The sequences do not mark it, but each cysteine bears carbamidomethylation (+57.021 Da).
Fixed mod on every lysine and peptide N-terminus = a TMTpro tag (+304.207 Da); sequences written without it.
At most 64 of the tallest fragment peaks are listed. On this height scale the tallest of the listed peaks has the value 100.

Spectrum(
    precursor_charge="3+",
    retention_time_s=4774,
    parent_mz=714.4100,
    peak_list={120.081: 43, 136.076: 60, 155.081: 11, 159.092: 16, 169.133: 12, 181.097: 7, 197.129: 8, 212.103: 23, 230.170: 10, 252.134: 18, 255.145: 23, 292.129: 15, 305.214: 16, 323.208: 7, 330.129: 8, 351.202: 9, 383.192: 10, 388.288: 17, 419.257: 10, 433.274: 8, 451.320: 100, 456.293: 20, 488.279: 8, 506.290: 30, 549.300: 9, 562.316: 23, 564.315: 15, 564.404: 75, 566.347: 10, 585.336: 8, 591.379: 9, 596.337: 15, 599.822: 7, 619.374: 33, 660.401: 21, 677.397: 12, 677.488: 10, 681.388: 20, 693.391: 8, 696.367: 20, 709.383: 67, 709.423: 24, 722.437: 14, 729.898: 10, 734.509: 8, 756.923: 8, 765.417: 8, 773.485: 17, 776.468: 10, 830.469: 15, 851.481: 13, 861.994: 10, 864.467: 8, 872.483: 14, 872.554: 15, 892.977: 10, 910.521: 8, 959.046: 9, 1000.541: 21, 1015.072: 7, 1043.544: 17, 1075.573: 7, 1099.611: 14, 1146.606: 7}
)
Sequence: QYIYQVYDSILK
How sure: 99%
PTMs: only the fixed ones; Molecular formula: C89[13C]14H159N17[15N]4O27; Precursor mass error: +0.8 ppm; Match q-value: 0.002; Protein: AP-2 complex subunit beta (Ap2b1, Q9DBG3); Species: Mus musculus; Termini: one end was not made by the enzyme
Fragment ions: 451.320 (y1 +K), 564.404 (y2 +L), 677.488 (y3 +I), 433.274 (b1 +Q), 596.337 (b2 +Y), 709.423 (b3 +I), 872.483 (b4 +Y), 1000.541 (b5 +Q), 1099.611 (b6 +V), 136.076 (imm. Y), 305.214 (intact tag)

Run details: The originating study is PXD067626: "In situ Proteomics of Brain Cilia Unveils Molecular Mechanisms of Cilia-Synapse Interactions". Material from Mus musculus was analysed. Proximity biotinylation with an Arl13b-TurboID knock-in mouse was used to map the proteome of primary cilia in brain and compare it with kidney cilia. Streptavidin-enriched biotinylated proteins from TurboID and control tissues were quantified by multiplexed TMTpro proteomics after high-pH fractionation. Sample conditions: extract: streptavidin-enriched biotinylated proteins; fraction: fraction 8. Digested with trypsin. Fragmentation mode: HCD.